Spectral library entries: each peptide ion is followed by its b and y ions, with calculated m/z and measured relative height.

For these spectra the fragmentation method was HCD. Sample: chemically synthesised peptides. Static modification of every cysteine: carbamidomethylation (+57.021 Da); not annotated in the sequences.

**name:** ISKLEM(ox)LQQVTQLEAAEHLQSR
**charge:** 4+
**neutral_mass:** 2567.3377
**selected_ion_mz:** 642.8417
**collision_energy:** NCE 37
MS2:
175.119 38 = y1,
201.123 33 = b2,
262.151 26 = y2,
320.680 21 = y5++,
359.694 14 = b6++,
385.201 6 = y6++,
390.210 38 = y3,
420.720 12 = y7++,
442.302 7 = b4,
456.238 37 = y8++,
480.265 7 = b8++,
503.294 42 = y4,
520.760 23 = y9++,
544.294 9 = b9++,
571.345 9 = b5,
577.302 37 = y10++,
640.353 76 = y5,
691.855 49 = y12++,
718.380 41 = b6,
741.389 16 = y13++,
747.383 31 = y19+++,
769.395 51 = y6,
805.418 10 = y14++,
831.464 14 = b7,
840.432 81 = y7,
911.469 100 = y8,
959.523 27 = b8,
1040.512 90 = y9,
1087.582 9 = b9,
1153.596 60 = y10,
1281.655 13 = y11,
1382.702 13 = y12

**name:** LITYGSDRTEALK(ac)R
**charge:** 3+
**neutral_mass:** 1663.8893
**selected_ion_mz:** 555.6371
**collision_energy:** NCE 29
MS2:
227.175 6 = b2,
328.223 1 = b3,
458.272 3 = y7++,
559.302 2 = y9++,
587.812 15 = y10++,
669.344 17 = y11++,
719.868 100 = y12++,
776.410 7 = y13++

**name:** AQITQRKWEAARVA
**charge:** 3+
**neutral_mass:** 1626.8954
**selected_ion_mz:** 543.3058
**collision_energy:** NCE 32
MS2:
200.103 36 = b2,
313.187 3 = b3,
416.262 2 = y4,
487.299 9 = y5,
506.788 1 = b8++,
571.309 2 = b9++,
607.841 8 = y10++,
616.341 10 = y6,
658.365 64 = y11++,
714.907 100 = y12++,
778.936 6 = y13++,
802.421 8 = y7,
826.489 2 = b7,
930.516 2 = y8

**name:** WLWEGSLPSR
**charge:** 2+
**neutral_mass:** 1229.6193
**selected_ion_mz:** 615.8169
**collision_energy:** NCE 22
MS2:
300.171 49 = b2,
359.204 19 = y3,
466.235 26 = y8++,
472.288 6 = y4,
486.250 12 = b3,
522.777 2 = y9++,
559.320 6 = y5,
615.293 20 = b4,
616.341 69 = y6,
672.314 2 = b5,
745.384 34 = y7,
759.346 2 = b6,
872.430 4 = b7,
931.463 100 = y8,
1044.547 8 = y9

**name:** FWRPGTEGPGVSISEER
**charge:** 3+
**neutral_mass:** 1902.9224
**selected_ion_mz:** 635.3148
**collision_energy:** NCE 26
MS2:
175.119 4 = y1,
304.162 9 = y2,
317.164 2 = y5++,
334.155 5 = b2,
360.680 2 = y6++,
373.193 1 = b6++,
410.214 2 = y7++,
433.204 7 = y3,
437.714 3 = b7++,
466.225 11 = b8++,
487.251 35 = y9++,
490.256 27 = b3,
514.751 6 = b9++,
515.762 12 = y10++,
520.236 51 = y4,
543.262 24 = b10++,
592.796 21 = b11++,
633.320 30 = y5,
636.312 28 = b12++,
644.330 2 = b5,
692.854 1 = b13++,
707.844 14 = y14++,
720.352 100 = y6,
736.370 1 = b14++,
745.378 4 = b6,
785.895 15 = y15++,
819.421 11 = y7,
874.421 17 = b7,
876.442 20 = y8,
878.934 5 = y16++,
931.442 30 = b8,
973.495 7 = y9,
1030.516 4 = y10,
1085.516 16 = b10,
1184.585 5 = b11,
1271.617 2 = b12

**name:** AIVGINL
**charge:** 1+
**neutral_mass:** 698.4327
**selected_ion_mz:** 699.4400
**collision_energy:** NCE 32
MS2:
185.128 30 = b2,
246.145 49 = y2,
284.197 15 = b3,
341.218 100 = b4,
416.250 8 = y4,
454.302 7 = b5,
515.319 15 = y5

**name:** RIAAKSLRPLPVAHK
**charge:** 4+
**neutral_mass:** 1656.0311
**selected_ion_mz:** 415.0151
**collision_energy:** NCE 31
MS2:
147.113 55 = y1,
270.192 17 = b2,
270.684 5 = b5++,
276.169 13 = y5++,
284.172 23 = y2,
299.531 10 = b8+++,
314.200 8 = b6++,
331.882 6 = b9+++,
332.711 5 = y6++,
341.230 42 = b3,
355.209 23 = y3,
369.577 27 = b10+++,
401.928 32 = b11+++,
412.267 88 = b4,
434.950 3 = b12+++,
448.793 10 = b8++,
454.277 18 = y4,
458.630 3 = b13+++,
459.288 3 = y8++,
497.319 9 = b9++,
504.316 5 = b14+++,
515.830 12 = y9++,
540.362 36 = b5,
551.330 34 = y5,
553.861 100 = b10++,
559.346 96 = y10++,
602.388 3 = b11++,
623.393 14 = y11++,
651.922 32 = b12++,
658.912 4 = y12++,
687.441 74 = b13++,
694.430 3 = y13++,
761.467 4 = y7

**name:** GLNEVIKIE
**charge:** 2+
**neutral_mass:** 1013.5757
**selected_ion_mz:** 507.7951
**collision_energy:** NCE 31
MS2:
148.060 37 = y1,
171.113 39 = b2,
261.145 32 = y2,
285.156 27 = b3,
389.239 99 = y3,
414.198 22 = b4,
422.742 2 = y7++,
502.324 100 = y4,
513.267 15 = b5,
601.392 57 = y5,
626.351 10 = b6,
730.435 22 = y6,
754.446 2 = b7,
844.477 30 = y7,
867.530 8 = b8

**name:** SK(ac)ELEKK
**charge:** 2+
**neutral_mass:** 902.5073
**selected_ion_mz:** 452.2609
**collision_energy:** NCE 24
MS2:
147.113 42 = y1,
258.145 79 = b2,
275.208 55 = y2,
387.187 39 = b3,
404.250 10 = y3,
408.745 27 = y6++,
500.271 11 = b4,
517.334 23 = y4,
629.314 26 = b5,
646.377 100 = y5,
816.483 2 = y6

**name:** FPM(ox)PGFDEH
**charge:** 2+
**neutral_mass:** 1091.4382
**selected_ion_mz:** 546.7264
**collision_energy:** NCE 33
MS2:
156.077 44 = y1,
245.128 8 = b2,
285.119 15 = y2,
351.148 10 = y6++,
392.164 6 = b3,
400.146 7 = y3,
424.666 7 = y7++,
473.192 33 = y8++,
547.215 11 = y4,
604.236 13 = y5,
701.289 100 = y6,
808.333 3 = b7,
848.324 9 = y7,
937.376 2 = b8,
945.377 3 = y8